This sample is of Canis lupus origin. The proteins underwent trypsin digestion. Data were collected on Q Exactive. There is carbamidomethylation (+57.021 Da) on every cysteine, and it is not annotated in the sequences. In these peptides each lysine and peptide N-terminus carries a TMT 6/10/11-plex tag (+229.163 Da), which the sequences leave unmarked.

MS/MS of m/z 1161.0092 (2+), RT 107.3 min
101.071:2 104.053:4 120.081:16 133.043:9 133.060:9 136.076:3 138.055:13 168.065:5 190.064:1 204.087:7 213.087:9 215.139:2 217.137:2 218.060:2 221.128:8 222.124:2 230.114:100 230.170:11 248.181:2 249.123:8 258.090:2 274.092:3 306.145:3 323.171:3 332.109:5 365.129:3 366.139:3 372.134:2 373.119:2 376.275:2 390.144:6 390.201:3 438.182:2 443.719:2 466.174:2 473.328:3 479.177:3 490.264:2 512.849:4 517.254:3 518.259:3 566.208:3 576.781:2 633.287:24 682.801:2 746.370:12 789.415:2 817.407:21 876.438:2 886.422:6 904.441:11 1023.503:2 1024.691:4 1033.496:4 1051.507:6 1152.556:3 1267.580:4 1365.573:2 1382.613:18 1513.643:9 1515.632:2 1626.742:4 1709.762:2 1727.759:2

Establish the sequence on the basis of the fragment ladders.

The neutral mass is 2320.004 Da for the 2+ precursor at m/z 1161.0092.

The y series goes from the C-terminus, and its starting value is water plus a proton (19.018):
y1 133.060: +114.042 = N
y2 230.114: +97.054 = P
y3 390.144: +160.030 = C(+57.02)
MH+ minus the last y ion: 1930.87 = a gap, left open

The b-ion series, read from the N-terminus, with a start of 1.007 (one proton):
b1 390.201: +389.194 = C(+57.02) with the terminal +229.16
b2 518.259: +128.058 = Q
b3 633.287: +115.028 = D
b4 746.370: +113.083 = L/I
b5 817.407: +71.037 = A
b6 904.441: +87.034 = S
b7 1051.507: +147.066 = F
b8 1152.556: +101.049 = T
b9 1267.580: +115.024 = D
b10 1382.613: +115.033 = D
b11 1513.643: +131.030 = M
b12 1626.742: +113.099 = L/I

Given the precursor mass, the b ion at 1626.742 and the y ion at 390.144 break bonds that are 305.13 apart: a gap, left open

Combined: CQDLASFTDDML(305.13 Da)CPN. These steps give only the mass of each gap. Any L could be I.

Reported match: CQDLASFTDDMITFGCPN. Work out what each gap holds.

- TFG: calculated 305.138, observed 305.13
Peptide mass: 2320.001 Da (calculated).

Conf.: 0.99
What each peak is: 133.060 y1, 230.114 y2, 390.144 y3, 390.201 b1, 518.259 b2, 633.287 b3, 746.370 b4, 817.407 b5, 904.441 b6, 1051.507 b7, 1152.556 b8, 1267.580 b9, 1382.613 b10, 1513.643 b11, 1626.742 b12, 213.087 y2-NH3, 372.134 y3-H2O, 373.119 y3-NH3, 886.422 b6-H2O, 1033.496 b7-H2O, 1365.573 b10-NH3, 1709.762 b13-H2O, 490.264 a2, 789.415 a5, 190.064 GC-CO internal, 215.139 IT internal, 218.060 GC internal, 221.128 FT-CO internal, 249.123 FT internal, 258.090 CP internal, 306.145 ASF internal, 332.109 TDD internal, 365.129 FGC internal, 466.174 TFGC internal, 479.177 FTDD internal, 101.071 imm(Q), 104.053 imm(M), 120.081 imm(F), 133.043 imm(C(cam)), 230.170 cleaved tag